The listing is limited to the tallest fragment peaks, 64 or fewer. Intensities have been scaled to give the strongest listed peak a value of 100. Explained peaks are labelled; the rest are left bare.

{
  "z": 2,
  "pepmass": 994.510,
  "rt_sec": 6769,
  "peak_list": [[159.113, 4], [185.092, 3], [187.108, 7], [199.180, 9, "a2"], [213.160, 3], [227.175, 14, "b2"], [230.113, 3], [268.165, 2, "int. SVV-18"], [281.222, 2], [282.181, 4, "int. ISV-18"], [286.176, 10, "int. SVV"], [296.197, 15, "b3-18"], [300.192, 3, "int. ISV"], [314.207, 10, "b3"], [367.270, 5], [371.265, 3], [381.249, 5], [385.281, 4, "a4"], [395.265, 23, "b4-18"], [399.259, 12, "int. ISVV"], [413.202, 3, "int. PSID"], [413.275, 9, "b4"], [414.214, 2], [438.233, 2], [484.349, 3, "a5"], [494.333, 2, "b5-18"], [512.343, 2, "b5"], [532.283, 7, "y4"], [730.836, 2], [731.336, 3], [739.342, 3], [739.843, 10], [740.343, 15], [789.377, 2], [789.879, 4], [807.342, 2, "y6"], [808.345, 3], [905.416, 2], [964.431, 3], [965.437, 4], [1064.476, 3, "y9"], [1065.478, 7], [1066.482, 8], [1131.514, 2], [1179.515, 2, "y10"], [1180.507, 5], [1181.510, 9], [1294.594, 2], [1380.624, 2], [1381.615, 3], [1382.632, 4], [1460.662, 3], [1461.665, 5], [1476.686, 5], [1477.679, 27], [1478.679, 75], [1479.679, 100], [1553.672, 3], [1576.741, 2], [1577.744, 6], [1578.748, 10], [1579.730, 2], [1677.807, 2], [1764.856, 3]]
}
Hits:
* LISVVPSIDTGVC[Carbamidomethyl]DQQTR | 90%
Modified residues: carbamidomethylation on C13
Elemental formula: C83H142N24O30S
Monoisotopic mass: 1987.0044 Da
Share of listed intensity explained: 27%
Bond coverage: 8 of 17
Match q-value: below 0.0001
Taxon: Staphylococcus aureus
Measured neutral mass: 1987.005 Da
Order not shown by the fragments: P6-I8, T10-V12, C13-D14, Q15-R18

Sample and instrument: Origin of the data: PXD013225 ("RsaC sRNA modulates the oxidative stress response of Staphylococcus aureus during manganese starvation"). The sample comes from Staphylococcus aureus. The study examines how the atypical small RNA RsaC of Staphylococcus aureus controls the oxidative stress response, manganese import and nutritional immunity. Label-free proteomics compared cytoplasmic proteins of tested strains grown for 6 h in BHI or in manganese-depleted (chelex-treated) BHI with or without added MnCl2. Proteolysis was carried out with trypsin.